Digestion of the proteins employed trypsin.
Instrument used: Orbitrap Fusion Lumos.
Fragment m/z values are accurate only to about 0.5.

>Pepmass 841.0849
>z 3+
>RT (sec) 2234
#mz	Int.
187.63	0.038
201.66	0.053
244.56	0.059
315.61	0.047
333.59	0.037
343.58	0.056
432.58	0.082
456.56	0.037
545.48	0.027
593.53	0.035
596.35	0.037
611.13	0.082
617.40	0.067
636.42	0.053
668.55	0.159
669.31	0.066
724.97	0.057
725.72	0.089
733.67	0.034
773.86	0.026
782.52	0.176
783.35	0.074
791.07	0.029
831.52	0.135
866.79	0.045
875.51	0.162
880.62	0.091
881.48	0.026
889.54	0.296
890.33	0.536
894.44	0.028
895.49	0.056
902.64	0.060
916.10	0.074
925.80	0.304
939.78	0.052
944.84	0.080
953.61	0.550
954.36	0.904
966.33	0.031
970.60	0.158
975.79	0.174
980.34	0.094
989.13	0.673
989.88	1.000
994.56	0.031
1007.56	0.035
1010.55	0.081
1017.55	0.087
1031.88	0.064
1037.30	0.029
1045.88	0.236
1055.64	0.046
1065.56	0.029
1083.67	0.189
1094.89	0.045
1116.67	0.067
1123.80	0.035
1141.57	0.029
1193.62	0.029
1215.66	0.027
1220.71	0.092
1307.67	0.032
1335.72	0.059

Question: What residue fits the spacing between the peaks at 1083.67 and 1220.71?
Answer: Spacing 137.04 -> histidine (H), residue mass 137.06.

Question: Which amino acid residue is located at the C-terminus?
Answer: The residue is alanine (A).

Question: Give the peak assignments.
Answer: y5 (432.58), y6 (545.48), y20^2+ (954.36), b10 (970.60), b11 (1083.67), b12 (1220.71), b12^2+ (611.13), b13 (1335.72), b13^2+ (668.55), b14^2+ (724.97), b15^2+ (782.52), b17^2+ (889.54), b19^2+ (953.61), b20^2+ (989.13), b21^2+ (1045.88), b23^2+ (1123.80), b6-18 (596.35), b11-18 (1065.56), b17-18^2+ (880.62), b20-18^2+ (980.34)

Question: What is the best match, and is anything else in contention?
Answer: RAVETGGIGEIHDLDDVAGAIVGGEA (confidence 90%)

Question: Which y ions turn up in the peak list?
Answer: y5, y6 and y20.